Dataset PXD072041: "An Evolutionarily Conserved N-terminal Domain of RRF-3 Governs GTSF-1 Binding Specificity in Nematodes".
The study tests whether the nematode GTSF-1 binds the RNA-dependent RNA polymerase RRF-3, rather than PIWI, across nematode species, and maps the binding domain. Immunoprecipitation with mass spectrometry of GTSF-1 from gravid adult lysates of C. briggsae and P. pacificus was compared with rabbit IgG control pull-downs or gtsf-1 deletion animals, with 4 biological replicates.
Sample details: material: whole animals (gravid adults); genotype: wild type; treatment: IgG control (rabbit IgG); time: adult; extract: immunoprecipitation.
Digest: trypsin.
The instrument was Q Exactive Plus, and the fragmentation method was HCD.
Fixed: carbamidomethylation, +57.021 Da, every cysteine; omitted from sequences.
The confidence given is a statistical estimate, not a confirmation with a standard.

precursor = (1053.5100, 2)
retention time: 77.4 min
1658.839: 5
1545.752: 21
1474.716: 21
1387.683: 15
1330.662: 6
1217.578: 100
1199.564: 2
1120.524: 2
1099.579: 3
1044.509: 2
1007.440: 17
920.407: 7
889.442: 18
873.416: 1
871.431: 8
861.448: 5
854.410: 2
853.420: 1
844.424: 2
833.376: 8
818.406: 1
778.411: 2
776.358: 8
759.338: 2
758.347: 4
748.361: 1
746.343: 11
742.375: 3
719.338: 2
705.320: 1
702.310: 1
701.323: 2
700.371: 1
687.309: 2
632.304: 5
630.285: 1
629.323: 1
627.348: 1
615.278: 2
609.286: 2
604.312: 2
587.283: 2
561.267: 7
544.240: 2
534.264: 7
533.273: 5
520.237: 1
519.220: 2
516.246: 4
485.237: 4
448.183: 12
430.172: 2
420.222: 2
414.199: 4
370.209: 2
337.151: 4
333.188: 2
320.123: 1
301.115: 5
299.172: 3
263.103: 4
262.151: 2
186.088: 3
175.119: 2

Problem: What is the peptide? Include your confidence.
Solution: FDGQIASGLPISSSPDNSASR
P(correct): 99%

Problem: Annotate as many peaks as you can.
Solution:
* 1217.578 = y12
* 1545.752 = y16
* 1474.716 = y15
* 889.442 = b9
* 1007.440 = y10
* 1387.683 = y14
* 448.183 = b4
* 746.343 = y7
* 776.358 = b8
* 833.376 = y8
* 871.431 = b9-H2O
* 561.267 = b5
* 920.407 = y9
* 534.264 = y5
* 1330.662 = y13
* 632.304 = b6
* 861.448 = a9
* 1658.839 = y17
* 301.115 = internal DGQ
* 533.273 = a5
* 263.103 = b2
* 414.199 = internal DGQI
* 758.347 = b8-H2O
* 186.088 = internal GQ
* 1099.579 = b11
* 299.172 = internal GQI
* 719.338 = b7
* 262.151 = y2
* 1199.564 = y12-H2O
* 544.240 = b5-NH3
* 430.172 = b4-H2O
* 1120.524 = y11
* 759.338 = b8-NH3
* 701.323 = b7-H2O
* 615.278 = b6-NH3
* 333.188 = y3
* 175.119 = y1
* 370.209 = internal GQIA
* 420.222 = y4
* 604.312 = a6
* 1044.509 = parent-H2O^2+
* 702.310 = b7-NH3
* 748.361 = a8
* 320.123 = b3

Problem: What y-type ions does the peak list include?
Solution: y1, y2, y3, y4, y5, y7, y8, y9, y10, y11, y12, y13, y14, y15, y16 and y17.

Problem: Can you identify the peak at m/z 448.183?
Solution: The signal at m/z 448.183 corresponds to b4, namely the first 4 residues (FDGQ), charge 1+.

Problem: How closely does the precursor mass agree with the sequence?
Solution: Calculated m/z: 1053.5085; error: +1.4 ppm.